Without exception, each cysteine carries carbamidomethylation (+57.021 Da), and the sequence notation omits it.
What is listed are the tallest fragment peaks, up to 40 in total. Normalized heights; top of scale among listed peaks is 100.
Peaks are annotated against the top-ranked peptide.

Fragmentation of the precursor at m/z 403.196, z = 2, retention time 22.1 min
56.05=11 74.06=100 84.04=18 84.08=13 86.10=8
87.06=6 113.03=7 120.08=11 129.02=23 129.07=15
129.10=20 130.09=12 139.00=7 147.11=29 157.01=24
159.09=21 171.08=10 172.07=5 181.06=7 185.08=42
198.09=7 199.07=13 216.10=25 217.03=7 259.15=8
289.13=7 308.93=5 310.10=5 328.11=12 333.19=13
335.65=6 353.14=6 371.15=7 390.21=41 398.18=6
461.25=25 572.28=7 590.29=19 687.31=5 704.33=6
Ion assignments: 74.06 (a1), 84.04 (E-H2O immonium), 84.08 (K-NH3 immonium), 87.06 (N immonium), 129.07 (int(AG)), 129.10 (y1-H2O), 130.09 (y1-NH3), 147.11 (y1), 159.09 (W immonium), 198.09 (b2-H2O), 199.07 (b2-NH3), 216.10 (b2), 328.11 (b3-NH3), 333.19 (y2), 390.21 (y3), 461.25 (y4), 572.28 (y5-H2O), 590.29 (y5), 687.31 (y6-NH3), 704.33 (y6)
Call: TNEAGWK
Confidence in the match: 99%
Could also be: -
PTMs: none
Formula: C35H52N10O12
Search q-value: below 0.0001
From protein: Carboxylesterase (BATR1942_06670, A0ABN3ZDQ0)
Protein positions: 209-215
Taxon: Bacillus atrophaeus
Observed mass: 804.377 Da

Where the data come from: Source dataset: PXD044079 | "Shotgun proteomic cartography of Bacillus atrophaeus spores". Material from Bacillus atrophaeus ATCC 9372 was analysed. Conditions of this sample: strain: ATCC 9372; material: spores; extract: SDS-PAGE single band, trypsin digest. Digestion of the proteins employed trypsin. Acquired on Q Exactive HF.